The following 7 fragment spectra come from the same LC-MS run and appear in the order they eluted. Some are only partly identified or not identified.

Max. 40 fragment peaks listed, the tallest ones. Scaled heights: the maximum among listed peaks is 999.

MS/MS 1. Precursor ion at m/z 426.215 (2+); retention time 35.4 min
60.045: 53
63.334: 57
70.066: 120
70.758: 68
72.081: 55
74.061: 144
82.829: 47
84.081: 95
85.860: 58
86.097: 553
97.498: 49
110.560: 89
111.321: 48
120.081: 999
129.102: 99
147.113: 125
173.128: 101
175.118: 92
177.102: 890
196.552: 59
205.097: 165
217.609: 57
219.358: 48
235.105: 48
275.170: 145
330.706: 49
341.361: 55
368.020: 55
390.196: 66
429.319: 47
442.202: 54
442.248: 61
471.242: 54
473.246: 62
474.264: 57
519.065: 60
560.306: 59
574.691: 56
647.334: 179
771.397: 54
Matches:
  GFSGLDGAK (75%)
  something unlisted (25%)
Matched peaks:
  120.081 immonium F
  177.102 a2
  86.097 immonium L/I
  647.334 y7
  205.097 b2
  275.170 y3
  147.113 y1
  129.102 y1-H2O
  84.081 immonium K-NH3
  390.196 y4
  560.306 y6
  60.045 immonium S
  235.105 int(FS)

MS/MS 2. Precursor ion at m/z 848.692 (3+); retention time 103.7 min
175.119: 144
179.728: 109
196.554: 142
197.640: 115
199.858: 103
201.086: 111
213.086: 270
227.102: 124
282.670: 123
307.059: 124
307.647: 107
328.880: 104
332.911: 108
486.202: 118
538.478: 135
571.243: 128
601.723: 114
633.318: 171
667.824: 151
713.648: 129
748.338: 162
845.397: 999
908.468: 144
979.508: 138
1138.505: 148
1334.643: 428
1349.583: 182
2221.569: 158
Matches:
  NGNYC[Carbamidomethyl]VLQMDPDYEPDETEVR (90%)
Species: Sparus aurata
Residues the ladder does not order: N1-D10, P11-E14, E17-V20
Matched peaks:
  845.397 y7
  1349.583 y11
  633.318 y5
  748.338 y6
  175.119 y1

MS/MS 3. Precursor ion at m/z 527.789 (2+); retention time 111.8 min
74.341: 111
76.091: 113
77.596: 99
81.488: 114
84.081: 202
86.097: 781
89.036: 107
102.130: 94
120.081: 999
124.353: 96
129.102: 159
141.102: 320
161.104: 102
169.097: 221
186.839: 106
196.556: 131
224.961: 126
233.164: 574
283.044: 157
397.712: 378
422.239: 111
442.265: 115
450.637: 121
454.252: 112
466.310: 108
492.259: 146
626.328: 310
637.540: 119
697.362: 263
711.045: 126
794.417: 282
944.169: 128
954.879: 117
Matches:
  LFPAFGFGAK (90%)
Species: Sparus aurata
Residues the ladder does not order: L1-F2, F5-G6, F7-K10
Matched peaks:
  120.081 immonium F
  86.097 immonium L/I
  233.164 a2
  397.712 y8(2+)
  141.102 int(PA-CO)
  626.328 y6
  794.417 y8
  697.362 y7
  169.097 int(PA)
  84.081 immonium K-NH3
  129.102 y1-H2O
  422.239 y4

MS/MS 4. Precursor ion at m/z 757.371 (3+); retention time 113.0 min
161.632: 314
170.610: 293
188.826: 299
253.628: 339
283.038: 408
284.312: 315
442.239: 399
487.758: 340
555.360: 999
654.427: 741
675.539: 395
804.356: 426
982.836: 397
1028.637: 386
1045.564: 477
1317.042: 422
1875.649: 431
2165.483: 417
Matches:
  SQPYDKYDEVEFDVPIGIR (60%)
  something unlisted (40%)
Matched peaks:
  555.360 y5
  654.427 y6
  1045.564 y9

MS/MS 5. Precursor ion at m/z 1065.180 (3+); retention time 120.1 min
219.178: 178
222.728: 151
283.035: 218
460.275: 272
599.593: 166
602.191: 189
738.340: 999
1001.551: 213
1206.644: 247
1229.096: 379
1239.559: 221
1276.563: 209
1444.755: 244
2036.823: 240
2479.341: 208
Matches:
  LASDHVDPHLC[Carbamidomethyl]DFLETHYLNEQVEAIK (60%)
  something unlisted (40%)
Matched peaks:
  738.340 b7
  460.275 y4
  1206.644 y10
  1444.755 y12

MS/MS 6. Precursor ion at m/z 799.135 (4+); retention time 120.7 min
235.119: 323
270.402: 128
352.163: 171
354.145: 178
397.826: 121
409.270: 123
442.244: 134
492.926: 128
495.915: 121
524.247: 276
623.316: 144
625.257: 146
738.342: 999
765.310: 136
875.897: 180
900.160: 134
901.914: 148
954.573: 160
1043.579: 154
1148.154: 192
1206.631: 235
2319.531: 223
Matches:
  LASDHVDPHLC[Carbamidomethyl]DFLETHYLNEQVEAIK (60%)
  something unlisted (40%)
Matched peaks:
  738.342 b7
  524.247 b5
  1206.631 y10
  352.163 int(DHV)
  1043.579 y9
  623.316 b6

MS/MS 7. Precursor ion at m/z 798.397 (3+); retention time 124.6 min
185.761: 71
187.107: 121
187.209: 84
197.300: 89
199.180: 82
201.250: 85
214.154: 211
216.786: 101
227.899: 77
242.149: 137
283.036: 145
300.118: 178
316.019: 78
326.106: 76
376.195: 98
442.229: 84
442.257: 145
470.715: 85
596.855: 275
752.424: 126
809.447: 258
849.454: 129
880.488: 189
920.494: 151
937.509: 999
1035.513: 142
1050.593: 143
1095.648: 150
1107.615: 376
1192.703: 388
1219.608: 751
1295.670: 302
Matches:
  IIC[Carbamidomethyl]DNTGITSVPSDAFNVISNR (60%)
  something unlisted (40%)
Matched peaks:
  1219.608 y11
  300.118 int(PSD)
  920.494 y8
  1035.513 y9
  849.454 y7
  376.195 y3
  199.180 a2
Looks chimeric with: SVIGMGIGAGSYILTR, 2+, precursor 797.93. Ions: b2 187.107, y6 752.424, y7 809.447, y8 880.488, y9 937.509, y10 1050.593, y11 1107.615, y13 1295.670

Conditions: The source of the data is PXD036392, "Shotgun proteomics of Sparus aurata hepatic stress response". Biological source: Sparus aurata. Conditions of this sample: material: liver; trial: net handling; time: 45 days. The digesting enzyme was trypsin. Spectrometer: Q Exactive.